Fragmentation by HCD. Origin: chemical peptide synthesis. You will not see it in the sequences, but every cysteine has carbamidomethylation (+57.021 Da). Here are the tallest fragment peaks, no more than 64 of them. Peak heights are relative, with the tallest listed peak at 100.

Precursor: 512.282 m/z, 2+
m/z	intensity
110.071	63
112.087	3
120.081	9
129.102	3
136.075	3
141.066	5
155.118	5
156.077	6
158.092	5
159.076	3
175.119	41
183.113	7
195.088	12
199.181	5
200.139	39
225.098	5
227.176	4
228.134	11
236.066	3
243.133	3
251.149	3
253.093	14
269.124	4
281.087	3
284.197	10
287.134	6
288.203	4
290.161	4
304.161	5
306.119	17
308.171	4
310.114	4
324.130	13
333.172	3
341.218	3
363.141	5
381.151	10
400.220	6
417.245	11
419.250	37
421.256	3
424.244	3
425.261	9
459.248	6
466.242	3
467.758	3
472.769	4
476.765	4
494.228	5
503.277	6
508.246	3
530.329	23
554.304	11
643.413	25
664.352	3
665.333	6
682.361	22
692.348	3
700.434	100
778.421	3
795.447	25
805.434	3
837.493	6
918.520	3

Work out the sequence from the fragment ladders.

The precursor is at m/z 512.282, its charge is 2+, and its neutral mass is 1022.549 Da.

The y ions, taken from the C-terminus, build up from water plus a proton (19.018):
y1 175.119: +156.101 = R
y2 304.161: +129.042 = E
y3 417.245: +113.084 = L/I
y4 530.329: +113.084 = L/I
y5 643.413: +113.084 = L/I
y6 700.434: +57.021 = G
y7 837.493: +137.059 = H
Difference between MH+ and the last y ion: 186.06 = a mass that would fit W, or A + D, or E + G

b series | from N-terminus | start H+ (1.007):
b? 324.130: +323.123 = a mass that would fit H + W
b? 381.151: +57.021 = G

Putting the steps together: [gap 186.06]HGLLLER. This is not a full sequence. I and L are not distinguished.

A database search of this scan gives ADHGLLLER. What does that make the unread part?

The gap of 186.06 is AD, calculated 186.064.
Its calculated mass is 1022.551 Da, and the precursor gives 1022.549.

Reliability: 99%
Assignments: H immonium 110.071; R-NH3 immonium 112.087; y1-NH3 158.092; a2 159.076; y1 175.119; internal HG 195.088; internal LL-CO 199.181; internal DH-CO 225.098; internal LL 227.176; internal LE 243.133; internal DH 253.093; internal GLL 284.197; y2-NH3 287.134; y2 304.161; b3-H2O 306.119; internal HGL 308.171; internal DHG 310.114; b3 324.130; b4-H2O 363.141; b4 381.151; y3-NH3 400.220; y3 417.245; y7²⁺ 419.250; internal HGLL 421.256; y8-H2O²⁺ 467.758; y8²⁺ 476.765; parent-H2O²⁺ 503.277; y4 530.329; y5 643.413; y6 700.434; y7 837.493